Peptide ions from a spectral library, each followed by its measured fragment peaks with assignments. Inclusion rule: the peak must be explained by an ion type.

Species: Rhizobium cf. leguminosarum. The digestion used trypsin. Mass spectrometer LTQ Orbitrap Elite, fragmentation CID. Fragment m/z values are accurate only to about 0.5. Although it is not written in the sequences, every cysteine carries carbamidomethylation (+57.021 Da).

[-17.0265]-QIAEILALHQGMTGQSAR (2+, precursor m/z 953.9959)
425.08 (47%) (b4)
538.16 (71%) (b5)
619.26 (25%) (y6)
623.24 (32%) (a6)
651.31 (70%) (b6)
652.25 (32%) (b6 isotope)
722.27 (48%) (b7)
742.33 (51%) (y14(2+))
807.35 (90%) (y8)
842.35 (15%) (y16(2+))
918.36 (20%) (y9-NH3)
935.42 (74%) (y9)
972.55 (16%) (b9)
1055.38 (18%) (y10-NH3)
1072.46 (100%) (y10)
1100.55 (42%) (b10)
1185.56 (68%) (y11)
1256.67 (33%) (y12)
1369.58 (18%) (y13)
Confidence: 99%